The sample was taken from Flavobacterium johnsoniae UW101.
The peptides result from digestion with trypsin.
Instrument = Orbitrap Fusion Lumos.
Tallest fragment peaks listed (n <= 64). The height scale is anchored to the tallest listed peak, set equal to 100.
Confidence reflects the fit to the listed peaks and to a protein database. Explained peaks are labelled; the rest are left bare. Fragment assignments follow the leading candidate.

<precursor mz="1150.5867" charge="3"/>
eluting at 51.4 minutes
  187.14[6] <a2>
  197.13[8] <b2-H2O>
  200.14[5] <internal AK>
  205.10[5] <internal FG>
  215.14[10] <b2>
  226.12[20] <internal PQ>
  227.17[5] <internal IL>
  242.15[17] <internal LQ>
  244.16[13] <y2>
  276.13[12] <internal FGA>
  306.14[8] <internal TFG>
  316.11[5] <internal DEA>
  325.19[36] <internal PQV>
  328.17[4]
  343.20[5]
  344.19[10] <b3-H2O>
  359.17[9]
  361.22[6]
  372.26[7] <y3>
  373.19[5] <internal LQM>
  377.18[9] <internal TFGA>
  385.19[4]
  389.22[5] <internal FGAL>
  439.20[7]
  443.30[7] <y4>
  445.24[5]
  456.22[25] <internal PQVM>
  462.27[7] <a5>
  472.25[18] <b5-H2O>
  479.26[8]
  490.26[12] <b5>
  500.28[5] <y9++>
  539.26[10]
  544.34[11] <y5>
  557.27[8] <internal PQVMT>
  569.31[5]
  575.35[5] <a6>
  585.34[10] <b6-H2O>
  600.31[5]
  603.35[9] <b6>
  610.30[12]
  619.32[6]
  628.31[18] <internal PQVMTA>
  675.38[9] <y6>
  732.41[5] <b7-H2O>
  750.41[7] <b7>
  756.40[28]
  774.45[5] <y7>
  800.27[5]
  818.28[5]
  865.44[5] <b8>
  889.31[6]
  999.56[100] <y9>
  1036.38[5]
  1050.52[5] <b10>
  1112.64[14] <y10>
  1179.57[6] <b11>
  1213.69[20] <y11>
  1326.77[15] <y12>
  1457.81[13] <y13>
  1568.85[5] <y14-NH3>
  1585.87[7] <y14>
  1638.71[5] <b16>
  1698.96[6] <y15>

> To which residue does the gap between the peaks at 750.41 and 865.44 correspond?
gap=115.03; residue=aspartate (D); residue mass=115.03

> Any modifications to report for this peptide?
Nope.

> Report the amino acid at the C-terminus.
Lysine [K].

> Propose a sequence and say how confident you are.
LTFGALFDGQEGSDEAILQMLTIPQVMTAKPK (prob. 99%)

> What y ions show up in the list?
y2, y3, y4, y5, y6, y7, y9, y10, y11, y12, y13, y14 and y15.